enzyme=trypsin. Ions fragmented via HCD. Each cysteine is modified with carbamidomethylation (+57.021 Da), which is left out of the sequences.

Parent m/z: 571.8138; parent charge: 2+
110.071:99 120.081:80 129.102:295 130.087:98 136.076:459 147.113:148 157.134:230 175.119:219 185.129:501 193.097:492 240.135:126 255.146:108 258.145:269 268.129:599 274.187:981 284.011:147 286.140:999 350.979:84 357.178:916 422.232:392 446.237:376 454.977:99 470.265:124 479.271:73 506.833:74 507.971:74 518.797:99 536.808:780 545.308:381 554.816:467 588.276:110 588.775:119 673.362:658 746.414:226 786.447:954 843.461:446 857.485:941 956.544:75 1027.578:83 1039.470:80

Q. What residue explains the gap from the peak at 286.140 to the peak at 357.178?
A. The spacing comes out at 71.038. That corresponds to alanine (A), residue mass 71.037.

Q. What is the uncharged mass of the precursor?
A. Neutral mass: 1141.613 Da; formula: (m/z − 1.00728) × 2.

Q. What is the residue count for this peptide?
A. Number of residues: 11.

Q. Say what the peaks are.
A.
175.119,y1
274.187,y2
446.237,y4
545.308,y5
673.362,y6
786.447,y7
857.485,y8
956.544,y9
286.140,b3
357.178,b4
470.265,b5
268.129,b3-H2O
258.145,a3
157.134,internal AL-CO
185.129,internal AL

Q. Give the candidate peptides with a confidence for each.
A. (+42.01)-GSVALQVGDVR, probability 0.99

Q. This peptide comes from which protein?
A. Nicolin-1 (NICN1, Q9BSH3), residues 12 to 22.

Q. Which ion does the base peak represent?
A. m/z 286.140 is due to b3, that is, the first 3 residues (GSV), charge 1+.

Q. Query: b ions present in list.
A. b3, b4 and b5.